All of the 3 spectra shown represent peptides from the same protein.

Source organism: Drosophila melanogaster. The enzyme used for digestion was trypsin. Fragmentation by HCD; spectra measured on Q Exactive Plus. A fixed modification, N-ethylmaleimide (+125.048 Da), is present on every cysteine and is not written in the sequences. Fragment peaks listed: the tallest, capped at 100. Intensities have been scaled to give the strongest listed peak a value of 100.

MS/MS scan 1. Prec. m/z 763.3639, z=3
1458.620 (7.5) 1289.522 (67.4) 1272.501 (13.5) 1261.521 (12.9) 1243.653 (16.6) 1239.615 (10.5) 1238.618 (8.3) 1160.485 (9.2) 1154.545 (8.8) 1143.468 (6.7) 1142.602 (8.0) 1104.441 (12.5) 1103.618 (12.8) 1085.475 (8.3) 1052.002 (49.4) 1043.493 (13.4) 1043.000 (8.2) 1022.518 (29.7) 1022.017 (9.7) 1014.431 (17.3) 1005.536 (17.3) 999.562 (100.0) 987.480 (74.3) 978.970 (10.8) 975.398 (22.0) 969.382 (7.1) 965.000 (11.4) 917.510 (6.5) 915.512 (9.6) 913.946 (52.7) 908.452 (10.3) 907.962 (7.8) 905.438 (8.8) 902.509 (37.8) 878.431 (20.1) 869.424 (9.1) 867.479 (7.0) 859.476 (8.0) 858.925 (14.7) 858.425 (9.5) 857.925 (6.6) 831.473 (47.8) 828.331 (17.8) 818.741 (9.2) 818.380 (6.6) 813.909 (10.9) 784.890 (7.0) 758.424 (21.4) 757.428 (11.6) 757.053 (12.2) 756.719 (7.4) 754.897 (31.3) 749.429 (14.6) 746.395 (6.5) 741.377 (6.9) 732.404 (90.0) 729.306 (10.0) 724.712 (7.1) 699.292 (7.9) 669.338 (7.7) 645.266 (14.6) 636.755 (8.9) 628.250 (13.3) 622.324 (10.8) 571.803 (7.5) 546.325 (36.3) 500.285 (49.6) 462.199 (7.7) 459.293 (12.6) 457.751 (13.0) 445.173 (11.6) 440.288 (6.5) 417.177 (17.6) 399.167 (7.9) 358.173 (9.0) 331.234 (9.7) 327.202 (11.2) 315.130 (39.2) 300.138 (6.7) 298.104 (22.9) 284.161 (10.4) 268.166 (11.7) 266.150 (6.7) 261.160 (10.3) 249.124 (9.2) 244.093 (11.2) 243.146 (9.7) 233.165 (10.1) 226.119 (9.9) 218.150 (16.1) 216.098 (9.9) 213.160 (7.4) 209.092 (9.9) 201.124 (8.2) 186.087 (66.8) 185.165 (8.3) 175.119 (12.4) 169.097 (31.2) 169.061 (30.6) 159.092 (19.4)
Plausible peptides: {"ANEFAERCNEPAVWSQLAK": 0.99}
Fragment matches: {"y2": 218.150, "y3": 331.234, "y4": 459.293, "y5": 546.325, "y6": 732.404, "y7": 831.473, "y8": 902.509, "y9": 999.562, "y9^2": 500.285, "y13^2": 813.909, "y14^2": 878.431, "y15^2": 913.946, "y16^2": 987.480, "y17^2": 1052.002, "b2": 186.087, "b3": 315.130, "b4": 462.199, "b7": 818.380, "b9": 1160.485, "b10": 1289.522, "b10^2": 645.266, "b12^2": 729.306, "y2-NH3": 201.124, "y14-H2O^2": 869.424, "y15-NH3^2": 905.438, "y16-NH3^2": 978.970, "y17-H2O^2": 1043.000, "y17-NH3^2": 1043.493, "b2-NH3": 169.061, "b3-NH3": 298.104, "b4-NH3": 445.173, "b10-NH3": 1272.501, "b10-NH3^2": 636.755, "a10": 1261.521, "internal PA": 169.097, "internal SQ": 216.098, "internal NE": 244.093, "internal PAV": 268.166, "internal ERCN": 628.250, "internal PAVWSQ": 669.338, "Imm-W": 159.092}

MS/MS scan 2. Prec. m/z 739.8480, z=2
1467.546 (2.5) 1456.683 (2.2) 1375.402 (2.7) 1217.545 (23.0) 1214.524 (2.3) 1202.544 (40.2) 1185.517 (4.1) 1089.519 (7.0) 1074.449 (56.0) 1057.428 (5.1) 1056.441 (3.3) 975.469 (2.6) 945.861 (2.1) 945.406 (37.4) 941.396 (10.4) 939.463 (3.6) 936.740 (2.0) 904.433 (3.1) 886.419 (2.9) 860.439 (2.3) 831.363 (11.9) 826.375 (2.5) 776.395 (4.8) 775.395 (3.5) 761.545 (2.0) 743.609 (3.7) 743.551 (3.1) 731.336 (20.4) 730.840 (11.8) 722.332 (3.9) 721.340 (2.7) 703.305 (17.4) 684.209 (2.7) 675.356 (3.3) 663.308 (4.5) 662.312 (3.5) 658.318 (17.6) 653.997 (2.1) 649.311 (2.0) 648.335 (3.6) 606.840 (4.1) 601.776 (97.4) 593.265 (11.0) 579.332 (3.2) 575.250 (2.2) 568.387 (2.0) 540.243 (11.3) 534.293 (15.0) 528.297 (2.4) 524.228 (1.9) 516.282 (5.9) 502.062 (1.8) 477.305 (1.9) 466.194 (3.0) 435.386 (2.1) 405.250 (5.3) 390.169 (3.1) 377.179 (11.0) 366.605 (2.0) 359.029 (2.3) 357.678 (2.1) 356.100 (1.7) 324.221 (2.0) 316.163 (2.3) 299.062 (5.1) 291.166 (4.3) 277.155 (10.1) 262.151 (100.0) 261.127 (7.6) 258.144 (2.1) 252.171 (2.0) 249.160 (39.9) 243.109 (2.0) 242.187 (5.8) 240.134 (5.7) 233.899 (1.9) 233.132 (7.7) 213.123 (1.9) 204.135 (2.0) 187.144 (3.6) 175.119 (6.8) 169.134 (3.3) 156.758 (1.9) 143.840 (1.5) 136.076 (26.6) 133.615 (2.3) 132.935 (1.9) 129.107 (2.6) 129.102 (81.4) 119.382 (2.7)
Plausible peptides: {"YLKENQYYDSR": 0.99}
Fragment matches: {"y1": 175.119, "y2": 262.151, "y3": 377.179, "y4": 540.243, "y5": 703.305, "y6": 831.363, "y7": 945.406, "y8": 1074.449, "y9": 1202.544, "y9^2": 601.776, "y10^2": 658.318, "b2": 277.155, "b3": 405.250, "b4": 534.293, "b5": 648.335, "b6": 776.395, "b7": 939.463, "b9": 1217.545, "y8-H2O": 1056.441, "y8-NH3": 1057.428, "y9-NH3": 1185.517, "y9-NH3^2": 593.265, "y10-H2O^2": 649.311, "b4-H2O": 516.282, "a2": 249.160, "p-H2O^2": 730.840, "p-NH3^2": 731.336, "internal KE-H2O": 240.134, "internal LK": 242.187, "internal NQ": 243.109, "internal KE": 258.144, "Imm-Y": 136.076}

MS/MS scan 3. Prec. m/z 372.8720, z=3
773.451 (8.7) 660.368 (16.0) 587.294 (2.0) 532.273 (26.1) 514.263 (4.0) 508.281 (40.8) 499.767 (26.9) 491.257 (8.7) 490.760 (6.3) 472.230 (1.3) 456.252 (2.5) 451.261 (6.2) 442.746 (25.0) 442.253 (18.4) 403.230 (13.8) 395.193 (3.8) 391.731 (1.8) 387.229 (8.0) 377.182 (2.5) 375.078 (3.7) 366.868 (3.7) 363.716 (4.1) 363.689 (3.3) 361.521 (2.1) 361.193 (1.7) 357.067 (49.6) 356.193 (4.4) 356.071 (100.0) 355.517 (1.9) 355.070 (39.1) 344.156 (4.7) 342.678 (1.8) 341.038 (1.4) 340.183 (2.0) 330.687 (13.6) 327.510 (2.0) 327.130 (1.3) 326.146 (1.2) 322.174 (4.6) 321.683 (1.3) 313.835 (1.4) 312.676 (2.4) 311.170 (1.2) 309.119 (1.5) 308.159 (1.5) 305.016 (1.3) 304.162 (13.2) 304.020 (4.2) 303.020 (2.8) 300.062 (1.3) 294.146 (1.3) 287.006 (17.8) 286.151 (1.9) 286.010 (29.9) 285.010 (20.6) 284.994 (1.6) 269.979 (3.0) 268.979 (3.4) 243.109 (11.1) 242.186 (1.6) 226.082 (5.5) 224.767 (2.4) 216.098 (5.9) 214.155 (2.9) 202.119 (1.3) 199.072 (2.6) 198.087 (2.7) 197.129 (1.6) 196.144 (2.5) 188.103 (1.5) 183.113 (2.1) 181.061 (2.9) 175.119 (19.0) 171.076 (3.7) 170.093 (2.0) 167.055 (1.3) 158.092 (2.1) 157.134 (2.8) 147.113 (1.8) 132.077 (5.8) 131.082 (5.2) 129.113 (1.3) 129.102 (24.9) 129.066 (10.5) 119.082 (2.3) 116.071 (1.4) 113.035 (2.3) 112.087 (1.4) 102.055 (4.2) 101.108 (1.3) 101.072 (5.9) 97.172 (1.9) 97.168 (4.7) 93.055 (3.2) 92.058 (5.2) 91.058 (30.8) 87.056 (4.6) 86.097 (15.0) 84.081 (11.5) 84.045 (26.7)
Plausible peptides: {"TNQIKEVER": 0.99}
Fragment matches: {"y1": 175.119, "y2": 304.162, "y3": 403.230, "y3^2": 202.119, "y4": 532.273, "y5": 660.368, "y5^2": 330.687, "y6": 773.451, "y6^2": 387.229, "y7^2": 451.261, "y8^2": 508.281, "b2": 216.098, "b3": 344.156, "y1-NH3": 158.092, "y2-H2O": 286.151, "y4-H2O": 514.263, "y5-H2O^2": 321.683, "y5-NH3^2": 322.174, "y7-H2O^2": 442.253, "y7-NH3^2": 442.746, "y8-NH3^2": 499.767, "b2-H2O": 198.087, "b2-NH3": 199.072, "b3-H2O": 326.146, "b3-NH3": 327.130, "a2": 188.103, "p-H2O^3": 366.868, "internal NQI": 356.193, "Imm-E-H2O": 84.045, "Imm-K-NH3": 84.081, "Imm-L/I": 86.097, "Imm-N": 87.056, "Imm-Q": 101.072, "Imm-K": 101.108, "Imm-E": 102.055, "Imm-R-NH3": 112.087, "Imm-R": 129.113}

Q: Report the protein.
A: Clathrin heavy chain (Chc, P29742).